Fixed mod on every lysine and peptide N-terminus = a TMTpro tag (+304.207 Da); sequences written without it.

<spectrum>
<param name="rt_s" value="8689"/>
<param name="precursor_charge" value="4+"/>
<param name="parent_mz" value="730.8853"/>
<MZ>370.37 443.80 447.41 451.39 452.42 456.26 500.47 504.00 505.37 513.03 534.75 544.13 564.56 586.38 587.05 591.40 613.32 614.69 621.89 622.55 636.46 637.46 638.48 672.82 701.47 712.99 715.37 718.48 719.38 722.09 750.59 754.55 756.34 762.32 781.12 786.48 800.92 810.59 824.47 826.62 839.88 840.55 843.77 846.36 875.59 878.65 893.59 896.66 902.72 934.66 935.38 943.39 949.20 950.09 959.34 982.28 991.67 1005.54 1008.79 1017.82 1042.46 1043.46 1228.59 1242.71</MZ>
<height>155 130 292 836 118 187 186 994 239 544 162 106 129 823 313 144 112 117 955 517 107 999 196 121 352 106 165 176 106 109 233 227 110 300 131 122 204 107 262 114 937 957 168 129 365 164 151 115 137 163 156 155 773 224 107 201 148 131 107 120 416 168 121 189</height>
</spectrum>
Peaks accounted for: 637.46: y2 | 839.88: y12^2+ | 451.39: y1 | 949.20: y14^2+ | 513.03: b6^2+ | 875.59: y13^2+ | 638.48: y2 isotope | 1242.71: b8 | 718.48: y3-H2O | 893.59: b5-H2O | 1005.54: y15^2+ | 826.62: b12^2+ | 810.59: b4 | 719.38: y3-H2O isotope
Candidates:
1) FMVQTIFAPPNTSDMEAVWK (confident, 99%)
Modifications: only the fixed ones | Molecular formula: C122[13C]14H208N26[15N]4O36S2 | Bond coverage: 8 of 19 | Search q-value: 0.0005 | Protein match: Vesicle-associated membrane protein-associated protein A (VAPA, Q9P0L0) | Location: 95-114 | Protein's organism: Homo sapiens | Neutral mass: 2919.512 Da

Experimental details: The sample was taken from Homo sapiens. The sample: strain: HEK293T; material: cultured cells; extract: AHA-labelled newly synthesized proteins, streptavidin enrichment. The digest was prepared with trypsin. Instrument and fragmentation method: Orbitrap Fusion Lumos, CID. Low-resolution MS/MS; allow 0.5 m/z on fragment masses.